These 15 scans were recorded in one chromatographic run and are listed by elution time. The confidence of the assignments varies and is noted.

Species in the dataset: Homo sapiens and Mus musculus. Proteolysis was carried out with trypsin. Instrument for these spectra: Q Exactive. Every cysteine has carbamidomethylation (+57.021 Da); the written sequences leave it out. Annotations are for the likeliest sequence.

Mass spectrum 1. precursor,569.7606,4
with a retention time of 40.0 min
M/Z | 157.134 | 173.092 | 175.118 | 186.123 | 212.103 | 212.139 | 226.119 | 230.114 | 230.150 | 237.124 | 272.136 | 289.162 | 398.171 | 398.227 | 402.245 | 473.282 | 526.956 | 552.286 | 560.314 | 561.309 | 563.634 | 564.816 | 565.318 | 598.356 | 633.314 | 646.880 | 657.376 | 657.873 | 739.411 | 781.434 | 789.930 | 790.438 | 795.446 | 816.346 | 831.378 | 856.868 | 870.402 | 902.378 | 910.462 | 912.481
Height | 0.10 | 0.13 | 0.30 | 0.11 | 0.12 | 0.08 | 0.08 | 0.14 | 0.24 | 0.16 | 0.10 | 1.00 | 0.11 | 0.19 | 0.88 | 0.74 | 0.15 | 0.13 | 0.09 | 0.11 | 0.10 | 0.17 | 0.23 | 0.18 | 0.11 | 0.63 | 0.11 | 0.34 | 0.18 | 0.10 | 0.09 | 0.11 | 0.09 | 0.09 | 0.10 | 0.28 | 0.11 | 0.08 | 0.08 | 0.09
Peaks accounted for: 175.118 (y1+), 186.123 (int GK), 212.139 (b2-H2O+), 226.119 (int PQ), 230.150 (b2+), 272.136 (y3-NH3+), 289.162 (y3+), 402.245 (y4+), 473.282 (y5+), 633.314 (y6+), 870.402 (b8+), 902.378 (b17++)
What it could be:
1. TKPQGDQDTGKEADDGCALGGR 90%
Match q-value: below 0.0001
Organism: Homo sapiens

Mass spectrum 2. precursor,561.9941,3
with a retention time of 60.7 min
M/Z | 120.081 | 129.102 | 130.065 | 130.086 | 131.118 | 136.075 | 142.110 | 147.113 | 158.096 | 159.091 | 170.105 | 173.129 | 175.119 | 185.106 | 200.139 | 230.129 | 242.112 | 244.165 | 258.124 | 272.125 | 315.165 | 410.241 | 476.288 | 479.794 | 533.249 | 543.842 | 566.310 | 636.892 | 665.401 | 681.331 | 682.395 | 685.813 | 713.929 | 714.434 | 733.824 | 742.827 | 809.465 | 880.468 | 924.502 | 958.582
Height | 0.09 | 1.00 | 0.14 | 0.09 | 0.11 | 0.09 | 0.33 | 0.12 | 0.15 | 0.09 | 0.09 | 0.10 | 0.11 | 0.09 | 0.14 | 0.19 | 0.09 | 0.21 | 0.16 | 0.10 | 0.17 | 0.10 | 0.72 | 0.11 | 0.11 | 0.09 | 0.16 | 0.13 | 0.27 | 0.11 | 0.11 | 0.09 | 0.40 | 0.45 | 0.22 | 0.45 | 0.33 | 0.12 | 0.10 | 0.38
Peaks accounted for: 136.075 (imm. Y), 159.091 (imm. W), 175.119 (y1+), 230.129 (a2+), 242.112 (int PGS), 258.124 (b2+), 476.288 (y13+++), 479.794 (y8++), 543.842 (y9++), 636.892 (y11++), 665.401 (y12++), 713.929 (y13++), 714.434 (y13++ M+1), 958.582 (y8+)
What it could be:
1. WAPGSVKPIYKKGPR 90%
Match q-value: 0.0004
Organism: Homo sapiens

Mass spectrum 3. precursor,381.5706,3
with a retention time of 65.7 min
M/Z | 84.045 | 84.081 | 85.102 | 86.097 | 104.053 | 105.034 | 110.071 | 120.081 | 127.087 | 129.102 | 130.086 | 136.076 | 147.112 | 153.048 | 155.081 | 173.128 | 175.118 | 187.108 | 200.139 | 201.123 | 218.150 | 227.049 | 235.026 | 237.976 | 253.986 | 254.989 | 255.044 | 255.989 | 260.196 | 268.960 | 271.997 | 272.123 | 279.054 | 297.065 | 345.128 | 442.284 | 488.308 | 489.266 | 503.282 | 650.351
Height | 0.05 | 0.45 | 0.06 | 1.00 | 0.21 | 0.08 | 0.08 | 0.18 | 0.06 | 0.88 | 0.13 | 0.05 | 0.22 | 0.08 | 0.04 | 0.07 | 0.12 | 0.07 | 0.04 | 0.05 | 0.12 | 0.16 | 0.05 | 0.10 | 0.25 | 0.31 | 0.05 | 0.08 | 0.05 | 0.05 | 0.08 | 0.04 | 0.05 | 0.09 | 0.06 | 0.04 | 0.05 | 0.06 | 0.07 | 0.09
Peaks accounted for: 84.081 (imm. K-NH3), 86.097 (imm. L/I), 104.053 (imm. M), 129.102 (y1-H2O+), 130.086 (y1-NH3+), 147.112 (y1+), 260.196 (y2+), 442.284 (y8++), 488.308 (y4+)
What it could be:
1. MKGPIKDLIK 90%
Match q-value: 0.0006
Organism: Homo sapiens

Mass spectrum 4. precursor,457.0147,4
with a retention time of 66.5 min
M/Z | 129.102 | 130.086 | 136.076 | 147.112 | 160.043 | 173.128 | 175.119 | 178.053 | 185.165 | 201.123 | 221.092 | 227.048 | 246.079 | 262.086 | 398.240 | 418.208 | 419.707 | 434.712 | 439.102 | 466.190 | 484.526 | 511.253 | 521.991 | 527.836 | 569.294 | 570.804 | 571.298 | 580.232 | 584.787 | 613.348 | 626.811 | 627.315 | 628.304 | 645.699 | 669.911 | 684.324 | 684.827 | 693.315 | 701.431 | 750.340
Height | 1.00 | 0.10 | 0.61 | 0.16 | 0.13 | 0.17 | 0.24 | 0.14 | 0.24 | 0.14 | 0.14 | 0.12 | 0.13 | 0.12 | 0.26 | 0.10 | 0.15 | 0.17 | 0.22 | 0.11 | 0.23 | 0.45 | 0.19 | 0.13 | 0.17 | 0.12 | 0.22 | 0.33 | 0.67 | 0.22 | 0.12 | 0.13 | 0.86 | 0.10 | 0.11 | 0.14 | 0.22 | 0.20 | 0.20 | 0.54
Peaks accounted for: 129.102 (y1-H2O+), 130.086 (y1-NH3+), 147.112 (y1+), 262.086 (b2+), 521.991 (y15+++), 527.836 (y10++), 669.911 (y13++)
What it could be:
1. TCPKGLNPGKAIAEIKK 90%
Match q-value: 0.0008

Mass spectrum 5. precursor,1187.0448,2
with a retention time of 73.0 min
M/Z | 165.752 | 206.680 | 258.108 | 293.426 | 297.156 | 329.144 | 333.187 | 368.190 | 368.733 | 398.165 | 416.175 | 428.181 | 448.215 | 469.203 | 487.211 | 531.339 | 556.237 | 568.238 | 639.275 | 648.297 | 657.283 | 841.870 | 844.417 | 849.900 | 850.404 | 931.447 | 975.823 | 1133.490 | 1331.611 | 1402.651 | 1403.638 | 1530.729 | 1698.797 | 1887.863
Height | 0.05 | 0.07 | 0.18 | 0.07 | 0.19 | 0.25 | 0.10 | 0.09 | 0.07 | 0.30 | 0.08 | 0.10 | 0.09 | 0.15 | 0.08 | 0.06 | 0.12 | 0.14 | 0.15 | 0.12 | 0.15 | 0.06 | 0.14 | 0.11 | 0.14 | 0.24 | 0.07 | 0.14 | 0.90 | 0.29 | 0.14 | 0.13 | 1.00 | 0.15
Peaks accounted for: 258.108 (b3+), 297.156 (int PAQ), 329.144 (b4+), 333.187 (y3+), 368.190 (int PAQA), 398.165 (b5-H2O+), 416.175 (b5+), 448.215 (y4+), 469.203 (b6-H2O+), 487.211 (b6+), 556.237 (b7-H2O+), 648.297 (y6+), 657.283 (b8-H2O+), 844.417 (y8+), 849.900 (y17++), 850.404 (y17++ M+1), 931.447 (y9+), 1133.490 (y11+), 1331.611 (y13+), 1402.651 (y14+), 1530.729 (y15+), 1698.797 (y17+)
What it could be:
1. DAAASASTPAQAPTSDSPVAEDASR 99%
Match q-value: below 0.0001
Organism: Homo sapiens

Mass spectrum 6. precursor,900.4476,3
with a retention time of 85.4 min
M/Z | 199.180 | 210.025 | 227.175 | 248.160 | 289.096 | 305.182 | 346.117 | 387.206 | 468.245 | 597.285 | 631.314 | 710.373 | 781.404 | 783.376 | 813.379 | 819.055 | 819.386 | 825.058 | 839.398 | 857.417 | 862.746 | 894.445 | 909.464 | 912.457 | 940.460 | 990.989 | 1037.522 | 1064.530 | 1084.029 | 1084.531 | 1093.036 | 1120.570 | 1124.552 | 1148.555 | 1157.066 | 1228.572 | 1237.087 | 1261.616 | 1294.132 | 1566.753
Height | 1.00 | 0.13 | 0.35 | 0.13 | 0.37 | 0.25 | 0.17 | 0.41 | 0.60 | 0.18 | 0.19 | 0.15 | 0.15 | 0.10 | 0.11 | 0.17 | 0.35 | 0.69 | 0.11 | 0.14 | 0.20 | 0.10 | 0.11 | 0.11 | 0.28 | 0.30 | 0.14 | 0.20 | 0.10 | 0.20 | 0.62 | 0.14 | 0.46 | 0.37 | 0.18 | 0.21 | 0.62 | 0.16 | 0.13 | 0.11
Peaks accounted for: 199.180 (a2+), 227.175 (b2+), 248.160 (y2+), 289.096 (int CQ), 305.182 (y3+), 346.117 (int CQG), 387.206 (b3+), 468.245 (y4+), 597.285 (y5+), 631.314 (y11++), 710.373 (y6+), 781.404 (y7+), 825.058 (y22+++), 839.398 (y15-NH3++), 862.746 (y23+++), 894.445 (prec-H2O+++), 909.464 (y8+), 940.460 (y17++), 990.989 (y18++), 1037.522 (y9+), 1064.530 (y19++), 1084.029 (y20-H2O++), 1084.531 (y20-NH3++), 1093.036 (y20++), 1124.552 (y10+), 1148.555 (y21-NH3++), 1157.066 (y21++), 1228.572 (y22-NH3++), 1237.087 (y22++), 1261.616 (y11+), 1566.753 (y14+)
What it could be:
1. IICQGFTGKQGTFHSQQALEYGTK 99%
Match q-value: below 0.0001

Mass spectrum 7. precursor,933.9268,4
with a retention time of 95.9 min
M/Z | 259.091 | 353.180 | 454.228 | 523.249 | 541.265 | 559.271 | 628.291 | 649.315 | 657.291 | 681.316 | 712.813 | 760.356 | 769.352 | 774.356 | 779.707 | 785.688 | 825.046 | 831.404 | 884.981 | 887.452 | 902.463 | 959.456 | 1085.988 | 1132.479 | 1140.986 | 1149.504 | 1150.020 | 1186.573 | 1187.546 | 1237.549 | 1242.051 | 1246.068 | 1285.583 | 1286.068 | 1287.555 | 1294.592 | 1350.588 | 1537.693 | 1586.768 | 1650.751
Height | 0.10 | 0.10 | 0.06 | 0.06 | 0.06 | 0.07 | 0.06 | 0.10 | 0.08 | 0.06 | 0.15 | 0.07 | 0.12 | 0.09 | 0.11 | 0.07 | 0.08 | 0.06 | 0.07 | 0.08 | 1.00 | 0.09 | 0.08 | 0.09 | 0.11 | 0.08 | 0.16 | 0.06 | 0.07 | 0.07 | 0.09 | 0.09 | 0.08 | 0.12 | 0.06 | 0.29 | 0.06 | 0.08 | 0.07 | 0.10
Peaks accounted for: 259.091 (int EE), 353.180 (b3-H2O+), 454.228 (b4-H2O+), 541.265 (b5-H2O+), 559.271 (b5+), 628.291 (b6-H2O+), 649.315 (int PPLPED), 657.291 (y6-H2O+), 774.356 (b8+), 831.404 (y7+), 887.452 (b9+), 959.456 (y8+), 1085.988 (b20-NH3++), 1132.479 (y19-NH3++), 1140.986 (y19++), 1150.020 (b21-H2O++), 1186.573 (y10+), 1237.549 (y21-NH3++), 1246.068 (y21++), 1285.583 (y22-H2O++), 1286.068 (y22-NH3++), 1294.592 (y22++), 1350.588 (y23-NH3++)
What it could be:
1. ELQTSSAGLEEPPLPEDHQEEDDNLQRQQQGQS 90%
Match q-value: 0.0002
Organism: Homo sapiens

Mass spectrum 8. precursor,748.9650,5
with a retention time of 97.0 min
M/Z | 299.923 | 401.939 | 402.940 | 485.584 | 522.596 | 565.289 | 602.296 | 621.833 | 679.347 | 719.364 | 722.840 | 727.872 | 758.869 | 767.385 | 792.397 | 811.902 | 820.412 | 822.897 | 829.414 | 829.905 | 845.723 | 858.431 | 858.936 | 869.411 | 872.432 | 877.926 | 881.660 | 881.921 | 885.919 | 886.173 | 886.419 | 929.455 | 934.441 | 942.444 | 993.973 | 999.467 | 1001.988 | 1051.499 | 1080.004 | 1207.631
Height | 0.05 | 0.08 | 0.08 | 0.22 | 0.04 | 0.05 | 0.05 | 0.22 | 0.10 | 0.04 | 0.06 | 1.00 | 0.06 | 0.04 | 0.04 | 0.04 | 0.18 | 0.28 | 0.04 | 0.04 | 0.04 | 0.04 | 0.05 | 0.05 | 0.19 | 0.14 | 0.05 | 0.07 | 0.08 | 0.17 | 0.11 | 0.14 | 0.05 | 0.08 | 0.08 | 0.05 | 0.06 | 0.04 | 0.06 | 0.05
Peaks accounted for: 485.584 (y12+++), 565.289 (y9++), 602.296 (y4+), 621.833 (y10++), 679.347 (y11++), 719.364 (y12-NH3++), 727.872 (y12++), 758.869 (b15++), 811.902 (y14-NH3++), 820.412 (y14++), 822.897 (b16++), 869.411 (y15-NH3++), 872.432 (b17++), 877.926 (y15++), 929.455 (b18++), 942.444 (y16++), 993.973 (b19++), 999.467 (y17++), 1080.004 (b21++), 1207.631 (b12+)
What it could be:
1. SIAACHNVGLLAHDGQVNEDGQPDLGKARDYYTR 90%
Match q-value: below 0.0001
Organism: Homo sapiens

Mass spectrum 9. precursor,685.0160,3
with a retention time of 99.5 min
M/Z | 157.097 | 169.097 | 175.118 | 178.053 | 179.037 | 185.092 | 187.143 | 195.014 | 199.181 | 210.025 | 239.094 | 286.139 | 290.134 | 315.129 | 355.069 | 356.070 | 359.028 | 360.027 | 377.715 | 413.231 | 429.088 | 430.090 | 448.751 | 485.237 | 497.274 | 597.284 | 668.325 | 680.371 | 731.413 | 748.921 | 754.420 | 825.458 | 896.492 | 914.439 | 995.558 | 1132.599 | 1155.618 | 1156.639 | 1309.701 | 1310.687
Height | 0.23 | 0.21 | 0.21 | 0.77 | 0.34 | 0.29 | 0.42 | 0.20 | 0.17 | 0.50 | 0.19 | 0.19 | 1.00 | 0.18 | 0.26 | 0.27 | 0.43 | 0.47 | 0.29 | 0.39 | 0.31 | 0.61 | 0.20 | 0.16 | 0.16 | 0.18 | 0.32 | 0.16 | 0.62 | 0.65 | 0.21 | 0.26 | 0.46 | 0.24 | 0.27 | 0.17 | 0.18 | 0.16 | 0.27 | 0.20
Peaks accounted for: 290.134 (y3+), 315.129 (int AQD), 377.715 (b8++), 413.231 (b9++), 448.751 (b10++), 754.420 (b8+), 825.458 (b9+), 896.492 (b10+), 995.558 (b11+)
What it could be:
1. EARAAALAAAVAQDPAASGAPSS 90%
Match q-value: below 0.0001
Organism: Homo sapiens

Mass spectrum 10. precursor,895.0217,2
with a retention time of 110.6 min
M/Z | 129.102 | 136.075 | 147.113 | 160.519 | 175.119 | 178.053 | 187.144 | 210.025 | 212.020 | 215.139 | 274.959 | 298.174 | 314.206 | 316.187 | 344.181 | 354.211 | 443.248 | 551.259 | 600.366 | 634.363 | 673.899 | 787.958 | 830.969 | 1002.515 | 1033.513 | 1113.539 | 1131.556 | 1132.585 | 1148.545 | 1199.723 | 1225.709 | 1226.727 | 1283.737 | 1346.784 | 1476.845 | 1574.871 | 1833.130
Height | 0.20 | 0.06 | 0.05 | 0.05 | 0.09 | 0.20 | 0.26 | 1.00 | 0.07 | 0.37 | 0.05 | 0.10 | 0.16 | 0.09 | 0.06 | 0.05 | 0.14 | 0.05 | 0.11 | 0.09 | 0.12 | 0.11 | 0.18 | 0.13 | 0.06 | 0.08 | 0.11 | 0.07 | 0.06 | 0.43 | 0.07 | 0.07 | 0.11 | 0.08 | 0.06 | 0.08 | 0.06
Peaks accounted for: 129.102 (y1-H2O+), 147.113 (y1+), 187.144 (a2+), 215.139 (b2+), 298.174 (int LSP), 314.206 (b3+), 354.211 (int PQK), 443.248 (b4+), 600.366 (y10++), 634.363 (y5+), 673.899 (y11++), 787.958 (y13++), 1199.723 (y10+), 1346.784 (y11+)
What it could be:
1. TLVEFPQKVLSPFRK 90%
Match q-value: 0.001
Organism: Homo sapiens

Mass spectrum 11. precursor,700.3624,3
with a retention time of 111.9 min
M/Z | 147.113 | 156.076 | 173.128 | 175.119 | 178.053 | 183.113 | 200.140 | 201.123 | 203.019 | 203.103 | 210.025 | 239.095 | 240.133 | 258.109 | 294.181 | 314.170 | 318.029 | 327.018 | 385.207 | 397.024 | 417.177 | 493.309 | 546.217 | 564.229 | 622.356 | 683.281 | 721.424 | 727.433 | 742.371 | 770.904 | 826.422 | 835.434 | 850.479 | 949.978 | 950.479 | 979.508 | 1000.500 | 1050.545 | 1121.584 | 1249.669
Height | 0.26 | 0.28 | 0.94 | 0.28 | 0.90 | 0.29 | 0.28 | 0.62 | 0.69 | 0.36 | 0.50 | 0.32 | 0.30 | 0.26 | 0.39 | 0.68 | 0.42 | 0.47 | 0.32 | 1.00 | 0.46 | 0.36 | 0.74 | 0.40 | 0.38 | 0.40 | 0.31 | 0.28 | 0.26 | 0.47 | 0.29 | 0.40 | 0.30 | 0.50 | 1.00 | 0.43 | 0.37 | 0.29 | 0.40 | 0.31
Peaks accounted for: 147.113 (y1+), 173.128 (a2+), 183.113 (b2-H2O+), 201.123 (b2+), 294.181 (y2+), 493.309 (y4+), 622.356 (y5+), 721.424 (y6+), 770.904 (y13++), 826.422 (y14-NH3++), 949.978 (y16++), 950.479 (y16++ M+1), 979.508 (y8+), 1000.500 (y17++), 1050.545 (y9+), 1121.584 (y10+), 1249.669 (y11+)
What it could be:
1. VTTEQYQKAAEEVEAKFK 99%
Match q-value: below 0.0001
Organism: Homo sapiens

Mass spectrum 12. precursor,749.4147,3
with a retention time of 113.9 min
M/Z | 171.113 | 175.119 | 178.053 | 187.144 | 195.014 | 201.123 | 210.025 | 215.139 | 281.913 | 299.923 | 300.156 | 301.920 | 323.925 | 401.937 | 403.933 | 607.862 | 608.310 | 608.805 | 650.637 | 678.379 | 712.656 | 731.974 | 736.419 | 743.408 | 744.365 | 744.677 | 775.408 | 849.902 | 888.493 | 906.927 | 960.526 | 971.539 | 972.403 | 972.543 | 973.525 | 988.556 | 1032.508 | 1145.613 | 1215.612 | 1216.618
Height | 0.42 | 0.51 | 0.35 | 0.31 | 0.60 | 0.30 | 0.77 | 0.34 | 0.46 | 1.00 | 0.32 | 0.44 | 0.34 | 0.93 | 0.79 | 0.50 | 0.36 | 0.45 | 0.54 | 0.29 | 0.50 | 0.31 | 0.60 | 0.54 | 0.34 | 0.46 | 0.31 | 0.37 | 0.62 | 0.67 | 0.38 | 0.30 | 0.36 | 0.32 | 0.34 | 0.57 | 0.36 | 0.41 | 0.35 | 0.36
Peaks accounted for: 175.119 (y1+), 300.156 (int GEL), 607.862 (y10++), 736.419 (y13++), 743.408 (prec-H2O+++), 775.408 (b7+), 971.539 (y8-NH3+), 972.543 (y8-NH3+ M+1), 988.556 (y8+), 1032.508 (b10+), 1145.613 (b11+)
What it could be:
1. SVVARFDAGELITQRELVSR 90%
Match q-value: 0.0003

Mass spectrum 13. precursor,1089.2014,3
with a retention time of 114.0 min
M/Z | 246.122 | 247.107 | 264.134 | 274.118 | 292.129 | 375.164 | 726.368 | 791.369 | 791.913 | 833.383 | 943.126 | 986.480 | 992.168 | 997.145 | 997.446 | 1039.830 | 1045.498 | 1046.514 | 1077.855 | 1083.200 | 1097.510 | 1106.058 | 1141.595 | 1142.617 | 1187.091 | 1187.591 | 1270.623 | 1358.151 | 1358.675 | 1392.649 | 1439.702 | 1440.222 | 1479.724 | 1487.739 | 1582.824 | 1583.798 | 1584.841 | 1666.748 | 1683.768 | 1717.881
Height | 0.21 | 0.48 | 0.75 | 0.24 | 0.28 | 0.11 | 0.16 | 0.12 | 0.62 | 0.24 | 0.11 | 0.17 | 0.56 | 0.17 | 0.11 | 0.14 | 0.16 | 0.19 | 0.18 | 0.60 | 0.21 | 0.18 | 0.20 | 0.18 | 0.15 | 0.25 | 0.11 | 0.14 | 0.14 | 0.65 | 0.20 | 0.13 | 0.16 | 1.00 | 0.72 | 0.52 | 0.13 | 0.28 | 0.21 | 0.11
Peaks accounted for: 264.134 (a2+), 274.118 (b2-H2O+), 292.129 (b2+), 375.164 (int PYN), 791.913 (y13++), 833.383 (b14-H2O++), 1046.514 (y26+++), 1083.200 (prec-H2O+++), 1141.595 (y9+), 1187.091 (y20++), 1187.591 (y20++ M+1), 1487.739 (y25++), 1582.824 (y13+), 1666.748 (b14-NH3+), 1683.768 (b14+)
What it could be:
1. QYPYNNLYLERGGDPSKEPERVVHYEI 60%

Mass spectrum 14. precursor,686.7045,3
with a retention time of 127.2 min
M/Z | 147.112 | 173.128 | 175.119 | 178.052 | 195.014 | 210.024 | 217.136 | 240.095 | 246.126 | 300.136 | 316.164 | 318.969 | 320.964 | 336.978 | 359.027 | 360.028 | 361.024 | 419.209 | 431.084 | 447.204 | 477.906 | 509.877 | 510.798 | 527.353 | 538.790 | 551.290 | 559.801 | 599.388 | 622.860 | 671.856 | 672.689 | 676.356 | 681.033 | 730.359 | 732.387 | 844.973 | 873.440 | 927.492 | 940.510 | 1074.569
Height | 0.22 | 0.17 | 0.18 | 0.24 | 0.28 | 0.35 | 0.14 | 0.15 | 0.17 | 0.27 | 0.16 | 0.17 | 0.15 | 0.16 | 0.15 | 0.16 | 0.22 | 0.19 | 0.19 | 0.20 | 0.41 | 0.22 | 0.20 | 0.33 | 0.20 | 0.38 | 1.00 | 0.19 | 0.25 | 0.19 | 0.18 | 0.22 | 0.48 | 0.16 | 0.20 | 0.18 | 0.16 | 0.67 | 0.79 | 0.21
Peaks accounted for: 175.119 (y1+), 551.290 (b9-NH3++), 559.801 (b9++), 599.388 (y5+), 681.033 (prec-NH3+++), 730.359 (b12++), 873.440 (y15++), 940.510 (y8+)
What it could be:
1. RRPGPRWPDPEDLLTPR 90%
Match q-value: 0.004
Organism: Homo sapiens

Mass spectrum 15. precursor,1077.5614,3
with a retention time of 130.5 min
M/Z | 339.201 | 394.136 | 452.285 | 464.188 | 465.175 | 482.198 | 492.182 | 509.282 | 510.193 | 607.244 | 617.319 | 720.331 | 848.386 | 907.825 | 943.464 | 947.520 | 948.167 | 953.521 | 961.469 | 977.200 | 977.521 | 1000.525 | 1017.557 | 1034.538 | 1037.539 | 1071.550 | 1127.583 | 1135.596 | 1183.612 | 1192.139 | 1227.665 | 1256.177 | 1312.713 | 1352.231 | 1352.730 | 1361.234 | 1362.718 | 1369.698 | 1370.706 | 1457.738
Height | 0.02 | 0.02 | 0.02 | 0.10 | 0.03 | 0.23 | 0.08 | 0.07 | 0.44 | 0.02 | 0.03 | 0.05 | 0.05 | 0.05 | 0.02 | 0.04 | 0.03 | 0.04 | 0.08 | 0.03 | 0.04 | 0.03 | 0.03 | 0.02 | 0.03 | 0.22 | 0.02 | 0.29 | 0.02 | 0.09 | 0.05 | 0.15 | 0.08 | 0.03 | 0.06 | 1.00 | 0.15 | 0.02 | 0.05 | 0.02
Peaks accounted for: 339.201 (int PLGA), 452.285 (int PLGAL), 482.198 (a5+), 492.182 (b5-H2O+), 509.282 (y9++), 510.193 (b5+), 607.244 (b6+), 617.319 (y11++), 720.331 (b7+), 848.386 (b9+), 943.464 (b10-H2O+), 961.469 (b10+), 1000.525 (y9-NH3+), 1017.557 (y9+), 1034.538 (y30+++), 1037.539 (y19++), 1071.550 (prec-H2O+++), 1135.596 (y21++), 1192.139 (y22++), 1227.665 (y23++), 1256.177 (y24++), 1312.713 (y25++), 1352.231 (y26-H2O++), 1352.730 (y26-NH3++), 1361.234 (y26++)
What it could be:
1. EGDAHPLGALPVGTLINNVESEPGRGAQYIR 90%
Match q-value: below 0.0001